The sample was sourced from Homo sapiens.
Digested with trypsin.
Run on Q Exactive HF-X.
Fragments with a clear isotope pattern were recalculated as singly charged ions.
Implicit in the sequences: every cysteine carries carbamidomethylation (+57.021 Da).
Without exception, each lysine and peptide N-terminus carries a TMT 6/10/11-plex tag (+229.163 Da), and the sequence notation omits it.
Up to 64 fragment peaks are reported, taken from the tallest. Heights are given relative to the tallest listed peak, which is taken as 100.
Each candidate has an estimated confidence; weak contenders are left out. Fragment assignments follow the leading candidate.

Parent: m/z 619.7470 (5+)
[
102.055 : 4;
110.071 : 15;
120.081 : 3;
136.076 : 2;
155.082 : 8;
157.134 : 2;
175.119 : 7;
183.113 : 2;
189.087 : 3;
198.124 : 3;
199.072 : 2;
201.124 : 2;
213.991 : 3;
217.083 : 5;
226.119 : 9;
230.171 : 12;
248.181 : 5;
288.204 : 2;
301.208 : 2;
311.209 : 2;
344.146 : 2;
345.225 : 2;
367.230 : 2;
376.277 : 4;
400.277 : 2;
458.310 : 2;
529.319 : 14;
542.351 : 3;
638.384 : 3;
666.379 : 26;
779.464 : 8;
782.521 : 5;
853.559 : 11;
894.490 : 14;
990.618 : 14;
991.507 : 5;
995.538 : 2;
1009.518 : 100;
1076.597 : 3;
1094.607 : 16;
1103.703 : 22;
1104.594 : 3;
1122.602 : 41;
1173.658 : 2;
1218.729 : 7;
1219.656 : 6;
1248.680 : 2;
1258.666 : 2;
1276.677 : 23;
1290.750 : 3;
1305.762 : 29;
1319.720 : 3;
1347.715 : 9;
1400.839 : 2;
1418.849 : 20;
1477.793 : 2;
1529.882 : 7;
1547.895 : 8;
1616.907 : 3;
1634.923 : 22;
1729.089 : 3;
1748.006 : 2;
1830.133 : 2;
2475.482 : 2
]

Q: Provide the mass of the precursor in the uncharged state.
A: 3093.699 Da, which is the difference m/z − 1.00728 multiplied by 5.

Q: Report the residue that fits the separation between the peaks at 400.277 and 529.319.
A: The observed gap, 129.042, agrees with the residue mass of glutamate (E), 129.043.

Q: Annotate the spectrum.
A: 175.119: y1+ +R, 288.204: y2+ +L, 782.521: y4+ +HK, 853.559: y5+ +A, 990.618: y6+ +H, 1103.703: y7+ +L, 1218.729: y8+ +D, 1305.762: y9+ +S, 1418.849: y10+ +L, 1547.895: y11+ +E, 1634.923: y12+ +S, 1748.006: y13+ +L, 301.208: b1+ +A, 400.277: b2+ +V, 529.319: b3+ +E, 666.379: b4+ +H, 779.464: b5+ +L, 894.490: b6+ +D, 1009.518: b7+ +D, 1122.602: b8+ +L, 1219.656: b9+ +P, 1276.677: b10+ +G, 1347.715: b11+ +A, 1400.839: y10-H2O+, 1529.882: y11-H2O+, 1616.907: y12-H2O+, 991.507: b7-H2O+, 1104.594: b8-H2O+, 1258.666: b10-H2O+, 638.384: a4+, 1094.607: a8+, 1248.680: a10+, 1319.720: a11+, 155.082: int. PG, 183.113: int. LS-H2O, 189.087: int. SE-CO, 199.072: int. SE-H2O, 201.124: int. LS, 217.083: int. SE, 226.119: int. PGA, 344.146: int. LDD, 102.055: Imm-E, 110.071: Imm-H, 230.171: cleaved tag

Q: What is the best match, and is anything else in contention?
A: AVEHLDDLPGALSELSDLHAHKLR (confidence 99%)

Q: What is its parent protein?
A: Hemoglobin subunit alpha (HBA, P01966, Bos taurus), residues 70 to 93.